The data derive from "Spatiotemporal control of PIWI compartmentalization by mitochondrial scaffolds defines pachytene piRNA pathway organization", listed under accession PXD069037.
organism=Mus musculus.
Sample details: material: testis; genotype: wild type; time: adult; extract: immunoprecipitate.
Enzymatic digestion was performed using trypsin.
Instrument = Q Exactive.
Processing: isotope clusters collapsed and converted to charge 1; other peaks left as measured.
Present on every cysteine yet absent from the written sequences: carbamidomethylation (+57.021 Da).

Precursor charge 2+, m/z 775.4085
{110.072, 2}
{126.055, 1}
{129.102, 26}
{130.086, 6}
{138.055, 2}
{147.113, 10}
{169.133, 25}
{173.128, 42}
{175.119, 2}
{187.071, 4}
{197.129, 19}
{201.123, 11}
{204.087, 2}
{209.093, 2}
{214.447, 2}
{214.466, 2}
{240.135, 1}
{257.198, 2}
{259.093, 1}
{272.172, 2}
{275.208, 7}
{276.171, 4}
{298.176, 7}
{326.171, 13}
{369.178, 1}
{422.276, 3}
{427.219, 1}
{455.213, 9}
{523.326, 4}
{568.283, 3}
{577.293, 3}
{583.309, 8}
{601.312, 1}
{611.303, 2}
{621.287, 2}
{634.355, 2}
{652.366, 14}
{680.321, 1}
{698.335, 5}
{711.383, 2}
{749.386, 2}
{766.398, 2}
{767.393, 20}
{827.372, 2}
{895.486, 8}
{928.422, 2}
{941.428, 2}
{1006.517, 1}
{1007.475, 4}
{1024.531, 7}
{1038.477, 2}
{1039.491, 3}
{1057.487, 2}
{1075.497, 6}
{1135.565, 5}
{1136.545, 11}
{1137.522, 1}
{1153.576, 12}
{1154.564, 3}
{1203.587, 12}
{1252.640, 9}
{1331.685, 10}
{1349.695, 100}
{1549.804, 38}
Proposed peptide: SLPVEEKN[Deamidated]ETFKK (confidence 99%)
Formula: C69H112N16O24 | Precursor error: -0.7 ppm | Share of listed intensity explained: 86% | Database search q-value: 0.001 | Protein match: Ankyrin repeat, SAM and basic leucine zipper domain-containing protein 1 (Asz1, Q8VD46) | Position in protein: 40-52 | Observed mass: 1548.802 Da | Order not shown by the fragments: S1-L2
Labelled peaks:
mz,ion
147.113,y1 +K
275.208,y2 +K
422.276,y3 +F
523.326,y4 +T
652.366,y5 +E
767.393,y6 +N[Deamidated]
895.486,y7 +K
1024.531,y8 +E
1153.576,y9 +E
577.293,y9^2
1252.640,y10 +V
1349.695,y11 +P
201.123,b2 +SL
298.176,b3 +P
129.102,y1-H2O
130.086,y1-NH3
257.198,y2-H2O
634.355,y5-H2O
749.386,y6-H2O
1006.517,y8-H2O
1135.565,y9-H2O
1136.545,y9-NH3
568.283,y9-H2O^2
1331.685,y11-H2O
173.128,a2
766.398,p-H2O^2
1549.804,p
169.133,internal PV-CO
197.129,internal PV
259.093,internal EE
276.171,internal FK
326.171,internal PVE
455.213,internal PVEE
583.309,internal PVEEK
698.335,internal PVEEKN[Deamidated]